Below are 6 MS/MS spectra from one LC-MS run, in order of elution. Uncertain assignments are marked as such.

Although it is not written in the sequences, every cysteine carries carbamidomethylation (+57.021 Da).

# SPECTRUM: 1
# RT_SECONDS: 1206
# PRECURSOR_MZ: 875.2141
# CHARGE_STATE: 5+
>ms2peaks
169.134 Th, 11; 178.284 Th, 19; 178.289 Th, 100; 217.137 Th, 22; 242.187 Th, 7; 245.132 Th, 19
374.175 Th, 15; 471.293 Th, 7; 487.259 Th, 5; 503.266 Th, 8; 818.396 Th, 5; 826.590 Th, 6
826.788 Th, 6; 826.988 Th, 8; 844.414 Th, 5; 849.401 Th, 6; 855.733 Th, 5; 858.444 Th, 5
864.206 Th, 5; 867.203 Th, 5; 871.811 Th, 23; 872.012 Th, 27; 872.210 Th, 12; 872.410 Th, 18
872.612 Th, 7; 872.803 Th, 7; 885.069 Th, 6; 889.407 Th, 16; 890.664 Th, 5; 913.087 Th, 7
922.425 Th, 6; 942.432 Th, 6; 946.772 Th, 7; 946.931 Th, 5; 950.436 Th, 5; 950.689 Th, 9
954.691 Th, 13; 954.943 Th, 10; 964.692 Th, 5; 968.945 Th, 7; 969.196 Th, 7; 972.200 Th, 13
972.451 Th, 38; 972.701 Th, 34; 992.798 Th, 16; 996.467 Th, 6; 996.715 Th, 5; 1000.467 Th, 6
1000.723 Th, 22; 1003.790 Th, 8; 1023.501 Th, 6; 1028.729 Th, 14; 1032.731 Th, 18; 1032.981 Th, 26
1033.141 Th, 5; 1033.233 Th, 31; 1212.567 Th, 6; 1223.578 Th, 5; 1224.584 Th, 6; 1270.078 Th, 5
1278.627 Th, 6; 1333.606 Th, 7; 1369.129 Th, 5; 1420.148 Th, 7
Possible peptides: no reliable match

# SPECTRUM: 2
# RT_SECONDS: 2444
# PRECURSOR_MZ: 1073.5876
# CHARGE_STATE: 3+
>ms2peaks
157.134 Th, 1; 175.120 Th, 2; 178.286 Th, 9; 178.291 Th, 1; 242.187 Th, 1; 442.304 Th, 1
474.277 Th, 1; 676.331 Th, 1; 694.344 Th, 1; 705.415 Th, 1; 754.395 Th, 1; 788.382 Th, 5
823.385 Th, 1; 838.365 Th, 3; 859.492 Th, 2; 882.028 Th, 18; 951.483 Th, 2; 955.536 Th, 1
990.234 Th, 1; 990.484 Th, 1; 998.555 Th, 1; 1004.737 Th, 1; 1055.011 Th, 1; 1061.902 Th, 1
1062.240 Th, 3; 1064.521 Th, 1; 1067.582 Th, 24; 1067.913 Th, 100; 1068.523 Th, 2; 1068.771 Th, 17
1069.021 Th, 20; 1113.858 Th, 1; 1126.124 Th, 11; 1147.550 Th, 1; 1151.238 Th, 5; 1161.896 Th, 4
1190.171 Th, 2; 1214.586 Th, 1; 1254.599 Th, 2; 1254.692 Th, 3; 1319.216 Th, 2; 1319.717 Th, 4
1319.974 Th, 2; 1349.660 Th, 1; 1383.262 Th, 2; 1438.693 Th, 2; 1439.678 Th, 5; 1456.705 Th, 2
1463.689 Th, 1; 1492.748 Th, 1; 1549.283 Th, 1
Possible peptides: not identified

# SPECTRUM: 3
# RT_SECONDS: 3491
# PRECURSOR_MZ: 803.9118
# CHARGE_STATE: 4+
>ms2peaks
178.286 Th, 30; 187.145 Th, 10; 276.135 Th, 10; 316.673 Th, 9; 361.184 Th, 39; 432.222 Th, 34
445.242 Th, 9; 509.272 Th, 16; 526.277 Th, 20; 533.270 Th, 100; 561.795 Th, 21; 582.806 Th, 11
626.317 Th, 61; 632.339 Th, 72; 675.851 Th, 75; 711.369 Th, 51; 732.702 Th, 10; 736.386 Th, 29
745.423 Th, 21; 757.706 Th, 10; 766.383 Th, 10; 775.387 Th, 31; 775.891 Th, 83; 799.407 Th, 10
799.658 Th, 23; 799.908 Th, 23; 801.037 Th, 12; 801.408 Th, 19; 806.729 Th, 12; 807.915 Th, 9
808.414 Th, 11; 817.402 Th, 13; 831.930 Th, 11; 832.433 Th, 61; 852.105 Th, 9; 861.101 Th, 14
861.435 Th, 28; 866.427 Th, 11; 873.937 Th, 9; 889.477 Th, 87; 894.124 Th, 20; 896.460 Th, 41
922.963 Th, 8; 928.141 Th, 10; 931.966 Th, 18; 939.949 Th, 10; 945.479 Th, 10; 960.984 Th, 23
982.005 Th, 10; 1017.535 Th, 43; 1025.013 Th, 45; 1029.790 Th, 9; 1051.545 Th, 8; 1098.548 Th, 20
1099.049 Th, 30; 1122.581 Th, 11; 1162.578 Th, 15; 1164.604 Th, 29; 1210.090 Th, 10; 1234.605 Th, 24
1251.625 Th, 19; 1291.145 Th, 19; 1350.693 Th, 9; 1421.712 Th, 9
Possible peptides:
- KHE[Methyl]IISEAEAEVAEIQEQFQSGLVTAGER, probability 0.25
- KHEIISE[Methyl]AEAEVAEIQEQFQSGLVTAGER, probability 0.25
- KHEIISEAE[Methyl]AEVAEIQEQFQSGLVTAGER, probability 0.25
- K[Methyl]HEIISEAEAEVAEIQEQFQSGLVTAGER, probability 0.05
Ions assigned, taking the likeliest candidate: 276.135: int(QF) | 316.673: y6²⁺ | 361.184: y3 | 432.222: y4 | 445.242: y9²⁺ | 509.272: y10²⁺ | 526.277: b9²⁺ | 533.270: y5 | 561.795: b10²⁺ | 582.806: y11²⁺ | 626.317: b11²⁺ | 632.339: y6 | 675.851: b12²⁺ | 711.369: b13²⁺ | 732.702: b19³⁺ | 745.423: y7 | 766.383: y14-H2O²⁺ | 775.387: y14²⁺ | 775.891: b14²⁺ | 799.407: precursor-H2O⁴⁺ | 799.658: precursor-NH3⁴⁺ | 799.908: precursor-NH3⁴⁺ M+1 | 831.930: y15²⁺ | 832.433: b15²⁺ | 861.101: b23³⁺ | 861.435: b23³⁺ M+1 | 889.477: y9 | 894.124: b24³⁺ | 896.460: b16²⁺ | 922.963: y17-H2O²⁺ | 931.966: y17²⁺ | 960.984: b17²⁺ | 1017.535: y10 | 1025.013: b18²⁺ | 1051.545: b9 | 1098.548: b19²⁺ | 1099.049: b19²⁺ M+1 | 1122.581: b10 | 1162.578: b20²⁺ | 1164.604: y11 | 1234.605: b22²⁺ | 1251.625: b11 | 1291.145: b23²⁺ | 1350.693: b12

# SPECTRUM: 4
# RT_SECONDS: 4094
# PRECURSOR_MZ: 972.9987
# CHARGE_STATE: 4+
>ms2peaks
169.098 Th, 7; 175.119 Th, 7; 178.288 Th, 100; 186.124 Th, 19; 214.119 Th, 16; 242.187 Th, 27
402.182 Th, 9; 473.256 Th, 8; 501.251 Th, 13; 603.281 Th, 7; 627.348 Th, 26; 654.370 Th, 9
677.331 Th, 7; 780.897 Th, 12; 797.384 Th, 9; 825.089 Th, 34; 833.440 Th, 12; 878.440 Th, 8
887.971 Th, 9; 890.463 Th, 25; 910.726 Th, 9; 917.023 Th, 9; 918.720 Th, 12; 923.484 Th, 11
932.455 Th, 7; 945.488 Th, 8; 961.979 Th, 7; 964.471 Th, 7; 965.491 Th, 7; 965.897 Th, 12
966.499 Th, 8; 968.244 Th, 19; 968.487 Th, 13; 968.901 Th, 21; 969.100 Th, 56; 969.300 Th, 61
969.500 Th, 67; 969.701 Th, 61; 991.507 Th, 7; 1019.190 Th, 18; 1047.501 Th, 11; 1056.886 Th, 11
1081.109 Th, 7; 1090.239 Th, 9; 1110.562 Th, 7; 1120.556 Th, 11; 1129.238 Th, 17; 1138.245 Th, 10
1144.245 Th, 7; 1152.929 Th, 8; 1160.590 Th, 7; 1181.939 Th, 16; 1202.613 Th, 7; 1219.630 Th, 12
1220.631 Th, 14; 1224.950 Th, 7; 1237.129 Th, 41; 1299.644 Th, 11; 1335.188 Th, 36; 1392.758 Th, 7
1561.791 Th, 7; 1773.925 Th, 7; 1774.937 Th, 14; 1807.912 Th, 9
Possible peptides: no peptide assigned

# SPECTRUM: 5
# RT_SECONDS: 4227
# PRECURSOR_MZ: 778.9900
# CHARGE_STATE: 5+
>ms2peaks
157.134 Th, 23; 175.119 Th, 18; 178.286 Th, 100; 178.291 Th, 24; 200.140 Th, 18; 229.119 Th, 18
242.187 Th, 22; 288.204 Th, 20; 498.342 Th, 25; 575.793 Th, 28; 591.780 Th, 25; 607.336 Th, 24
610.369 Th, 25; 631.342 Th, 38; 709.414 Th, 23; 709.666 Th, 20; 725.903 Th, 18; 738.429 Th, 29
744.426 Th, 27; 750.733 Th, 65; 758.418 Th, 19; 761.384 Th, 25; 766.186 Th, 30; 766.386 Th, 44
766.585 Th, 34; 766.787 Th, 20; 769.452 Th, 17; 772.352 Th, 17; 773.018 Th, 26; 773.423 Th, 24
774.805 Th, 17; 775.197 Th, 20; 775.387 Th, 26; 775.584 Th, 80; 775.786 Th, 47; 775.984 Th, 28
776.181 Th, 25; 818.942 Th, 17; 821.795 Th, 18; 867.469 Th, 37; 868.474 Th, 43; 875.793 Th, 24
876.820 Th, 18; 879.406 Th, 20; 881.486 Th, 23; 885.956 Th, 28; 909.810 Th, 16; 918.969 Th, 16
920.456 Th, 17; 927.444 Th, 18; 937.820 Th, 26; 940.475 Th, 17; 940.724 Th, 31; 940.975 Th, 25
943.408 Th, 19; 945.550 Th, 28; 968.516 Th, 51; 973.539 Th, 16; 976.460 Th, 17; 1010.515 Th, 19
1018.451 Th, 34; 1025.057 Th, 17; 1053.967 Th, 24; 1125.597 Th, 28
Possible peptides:
- MSM[Oxidation]GHEVVGHWFNEEVKENLALLDEVE[Methyl]QAAHALK, probability 0.15
- M[Oxidation]SMGHEVVGHWFNEEVKENLALLDE[Methyl]VEQAAHALK, probability 0.10
- M[Oxidation]SMGHEVVGHWFNEEVKENLALLDEVE[Methyl]QAAHALK, probability 0.05
Ions assigned, taking the likeliest candidate: 242.187: y2-H2O | 610.369: y6 | 725.903: y13²⁺ | 738.429: y7 | 766.186: precursor-CH4SO⁵⁺ | 766.386: precursor-CH4SO⁵⁺ M+1 | 766.585: precursor-CH4SO⁵⁺ M+2 | 766.787: precursor-CH4SO⁵⁺ M+3 | 775.387: precursor-H2O⁵⁺ | 775.584: precursor-NH3⁵⁺ | 775.786: precursor-NH3⁵⁺ M+1 | 775.984: precursor-NH3⁵⁺ M+2 | 776.181: precursor-NH3⁵⁺ M+3 | 881.486: y8 | 943.408: b16²⁺

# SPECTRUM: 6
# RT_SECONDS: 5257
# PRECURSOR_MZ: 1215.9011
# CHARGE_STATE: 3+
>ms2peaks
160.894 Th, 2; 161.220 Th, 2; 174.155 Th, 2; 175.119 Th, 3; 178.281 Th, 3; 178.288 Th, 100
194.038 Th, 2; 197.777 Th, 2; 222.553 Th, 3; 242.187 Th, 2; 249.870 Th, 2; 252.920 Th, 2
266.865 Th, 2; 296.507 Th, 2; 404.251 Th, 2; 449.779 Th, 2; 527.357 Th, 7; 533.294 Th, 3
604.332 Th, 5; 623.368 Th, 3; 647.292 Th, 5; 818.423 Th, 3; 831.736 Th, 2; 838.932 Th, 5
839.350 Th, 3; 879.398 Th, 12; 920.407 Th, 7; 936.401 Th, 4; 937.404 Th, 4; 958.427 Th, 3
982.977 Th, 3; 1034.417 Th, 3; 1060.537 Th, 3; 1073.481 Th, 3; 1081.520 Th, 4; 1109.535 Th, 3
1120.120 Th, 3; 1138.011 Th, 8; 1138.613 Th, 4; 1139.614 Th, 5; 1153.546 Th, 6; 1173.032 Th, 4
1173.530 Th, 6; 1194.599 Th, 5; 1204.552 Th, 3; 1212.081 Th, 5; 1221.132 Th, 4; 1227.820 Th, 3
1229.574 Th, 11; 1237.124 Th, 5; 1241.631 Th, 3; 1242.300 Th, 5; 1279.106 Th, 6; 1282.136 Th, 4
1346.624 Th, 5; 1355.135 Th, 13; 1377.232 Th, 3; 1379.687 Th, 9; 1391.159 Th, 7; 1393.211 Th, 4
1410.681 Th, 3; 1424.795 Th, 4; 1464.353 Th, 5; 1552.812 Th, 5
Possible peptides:
- AMLEAMM[Oxidation]AAPVGDDVYGDDPTVNALQDYAAELSGK with an M+1 precursor, probability 0.85
Ions assigned: 404.251: y4 | 533.294: y5 | 604.332: y6 | 647.292: b6 | 838.932: y16²⁺ | 936.401: b9 | 937.404: b9 M+1 | 1081.520: y10 | 1194.599: y11 | 1346.624: y26-NH3²⁺ | 1355.135: y26²⁺ | 1379.687: y13

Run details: The biological material was derived from Escherichia coli. Sample conditions: fraction: peptide SEC fraction 5. Cleaved with trypsin. Tandem mass spectra were obtained on Orbitrap Fusion Lumos by means of HCD fragmentation.